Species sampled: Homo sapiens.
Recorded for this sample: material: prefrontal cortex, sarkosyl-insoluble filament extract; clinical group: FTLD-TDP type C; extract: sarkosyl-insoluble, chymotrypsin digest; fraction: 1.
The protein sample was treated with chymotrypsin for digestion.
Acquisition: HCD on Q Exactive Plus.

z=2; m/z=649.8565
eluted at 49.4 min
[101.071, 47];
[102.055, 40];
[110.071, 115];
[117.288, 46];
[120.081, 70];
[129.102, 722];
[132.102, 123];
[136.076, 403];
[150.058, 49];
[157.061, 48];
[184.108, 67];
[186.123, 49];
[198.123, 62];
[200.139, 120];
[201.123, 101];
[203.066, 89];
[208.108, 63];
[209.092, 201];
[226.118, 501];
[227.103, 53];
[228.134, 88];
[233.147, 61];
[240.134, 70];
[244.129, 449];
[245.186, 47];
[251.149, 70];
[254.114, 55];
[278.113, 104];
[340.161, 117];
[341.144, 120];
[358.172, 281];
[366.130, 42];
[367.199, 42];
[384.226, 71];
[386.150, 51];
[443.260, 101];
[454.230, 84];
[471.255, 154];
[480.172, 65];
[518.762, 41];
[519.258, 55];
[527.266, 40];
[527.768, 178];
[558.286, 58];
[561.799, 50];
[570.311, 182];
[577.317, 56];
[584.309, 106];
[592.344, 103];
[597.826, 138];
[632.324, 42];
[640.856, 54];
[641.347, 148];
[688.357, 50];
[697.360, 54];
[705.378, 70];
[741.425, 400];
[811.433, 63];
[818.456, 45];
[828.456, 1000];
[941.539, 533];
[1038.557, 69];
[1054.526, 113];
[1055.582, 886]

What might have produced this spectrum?
DKNISPRENIL
Probability: 0.99
Lower-ranked matches: none close

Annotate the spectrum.
y7	828.456
y9	1055.582
y8	941.539
b2-H2O	226.118
b2	244.129
y6	741.425
b3	358.172
b9^2+	527.768
b4	471.255
parent-NH3^2+	641.347
y1	132.102
int. NI-CO	200.139
b3-NH3	341.144
b3-H2O	340.161
b9	1054.526
b10^2+	584.309
y10^2+	592.344
a4	443.260
int. IS	201.123
int. NI	228.134
b4-NH3	454.230
y9-NH3	1038.557
b5	558.286
b9-NH3^2+	519.258
parent-H2O^2+	640.856
b2-NH3	227.103
y2	245.186
b9-H2O^2+	518.762
Imm-E	102.055

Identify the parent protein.
Stearoyl-CoA desaturase (SCD, O00767), residues 277 to 287.

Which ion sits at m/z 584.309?
Ion: b10^2+. m/z: 584.309. Corresponds to the first 10 residues (DKNISPRENI), charge 2+.